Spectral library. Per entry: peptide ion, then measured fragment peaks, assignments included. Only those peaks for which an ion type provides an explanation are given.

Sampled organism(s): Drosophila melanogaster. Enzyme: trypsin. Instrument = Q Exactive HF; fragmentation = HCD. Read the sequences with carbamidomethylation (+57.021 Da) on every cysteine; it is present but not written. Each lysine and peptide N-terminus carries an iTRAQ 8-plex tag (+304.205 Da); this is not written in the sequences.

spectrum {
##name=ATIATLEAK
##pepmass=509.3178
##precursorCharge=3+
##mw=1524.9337
"m/z","intensidade","atribuição"
"102.055","66","immonium E"
"305.209","68","whole tag"
"376.245","61","b1"
"451.312","100","y1"
"477.291","62","b2"
"522.348","31","y2"
"590.373","28","b3"
"651.390","23","y3"
"661.414","33","b4"
}
P(correct): 0.99

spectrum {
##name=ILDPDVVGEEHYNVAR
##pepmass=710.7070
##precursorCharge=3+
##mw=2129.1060
"m/z","intensidade","atribuição"
"102.055","30","immonium E"
"110.071","100","immonium H"
"136.075","37","immonium Y"
"175.118","79","y1"
"305.208","32","whole tag"
"418.292","71","b1"
"459.264","13","y4"
"622.330","32","y5"
"646.404","78","b3"
"759.381","31","y6"
"858.482","47","b5"
"1074.489","28","y9"
"1173.571","25","y10"
}
P(correct): 0.99